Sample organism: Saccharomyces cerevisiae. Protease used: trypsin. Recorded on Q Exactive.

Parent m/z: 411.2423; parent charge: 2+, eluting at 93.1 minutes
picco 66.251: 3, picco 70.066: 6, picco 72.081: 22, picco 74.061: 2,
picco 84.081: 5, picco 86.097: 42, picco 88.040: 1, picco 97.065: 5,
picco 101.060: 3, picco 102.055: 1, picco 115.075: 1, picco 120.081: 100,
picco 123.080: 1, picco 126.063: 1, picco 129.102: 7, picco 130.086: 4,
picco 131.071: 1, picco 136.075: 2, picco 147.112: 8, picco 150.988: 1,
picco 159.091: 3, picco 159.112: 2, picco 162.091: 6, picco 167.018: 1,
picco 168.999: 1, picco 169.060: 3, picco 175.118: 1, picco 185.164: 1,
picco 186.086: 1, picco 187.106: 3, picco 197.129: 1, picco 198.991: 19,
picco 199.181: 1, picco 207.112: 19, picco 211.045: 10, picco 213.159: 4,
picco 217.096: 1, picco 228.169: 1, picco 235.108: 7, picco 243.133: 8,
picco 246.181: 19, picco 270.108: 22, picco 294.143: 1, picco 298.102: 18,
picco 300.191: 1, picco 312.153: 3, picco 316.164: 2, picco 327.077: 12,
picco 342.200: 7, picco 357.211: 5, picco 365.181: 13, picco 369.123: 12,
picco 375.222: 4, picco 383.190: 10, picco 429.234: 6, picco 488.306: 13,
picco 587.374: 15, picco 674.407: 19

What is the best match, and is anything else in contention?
{"FSVLEVK": "high, 99%"}

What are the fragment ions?
147.11 is y1 | 246.18 is y2 | 375.22 is y3 | 488.31 is y4 | 587.37 is y5 | 674.41 is y6 | 235.11 is b2 | 129.10 is y1-H2O | 130.09 is y1-NH3 | 228.17 is y2-H2O | 357.21 is y3-H2O | 217.10 is b2-H2O | 316.16 is b3-H2O | 207.11 is a2 | 159.11 is internal SV-CO | 185.16 is internal VL-CO | 187.11 is internal SV | 213.16 is internal VL | 243.13 is internal LE | 300.19 is internal SVL | 342.20 is internal VLE | 429.23 is internal SVLE | 72.08 is Imm-V | 84.08 is Imm-K-NH3 | 86.10 is Imm-L/I | 102.06 is Imm-E | 120.08 is Imm-F

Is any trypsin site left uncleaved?
Missed sites: 0.